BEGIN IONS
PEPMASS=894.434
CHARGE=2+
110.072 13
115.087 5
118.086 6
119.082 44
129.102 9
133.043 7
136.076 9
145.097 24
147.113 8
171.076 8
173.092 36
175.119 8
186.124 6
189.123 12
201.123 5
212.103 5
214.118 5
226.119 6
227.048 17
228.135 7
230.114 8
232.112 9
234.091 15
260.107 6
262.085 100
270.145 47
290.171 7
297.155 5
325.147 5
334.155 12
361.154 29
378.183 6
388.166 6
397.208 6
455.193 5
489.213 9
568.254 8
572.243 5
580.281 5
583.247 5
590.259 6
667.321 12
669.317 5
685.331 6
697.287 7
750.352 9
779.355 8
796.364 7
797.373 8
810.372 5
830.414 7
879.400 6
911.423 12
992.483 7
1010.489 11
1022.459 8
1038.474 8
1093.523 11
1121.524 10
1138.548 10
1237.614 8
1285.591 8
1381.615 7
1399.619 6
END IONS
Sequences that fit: {"TC(cam)VQTLESHTQNVTAV": 0.99}
Formula: C73H122N22O28S; Calculated monoisotopic mass: 1786.8520 Da; Precursor neutral mass: 1786.853 Da; Peptide ends: one end was not made by the enzyme; Stretches of unproven order: T1-C2, L6-Q11
Interpreted peaks: [(262.085, "b2"), (361.154, "b3"), (234.091, "a2"), (110.072, "imm(H)"), (189.123, "y2"), (489.213, "b4"), (1038.474, "b9-H2O"), (1285.591, "b11"), (133.043, "imm(C(cam))"), (1381.615, "b12-H2O"), (290.171, "y3"), (118.086, "y1"), (1399.619, "b12"), (388.166, "internal C(cam)VQ"), (590.259, "b5"), (685.331, "b6-H2O"), (572.243, "b5-H2O")]

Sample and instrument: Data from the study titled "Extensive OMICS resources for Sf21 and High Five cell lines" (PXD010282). Organisms in this study: Spodoptera frugiperda and Trichoplusia ni. Conditions of this sample: strain: Sf21; material: cells; extract: tryptic peptides, high pH reversed-phase prefractionated; method: MaxQuant Andromeda peak list, HCD FTMS. Protein digestion was performed with trypsin. Where isotope peaks gave a fragment's charge, it was converted to its singly charged m/z.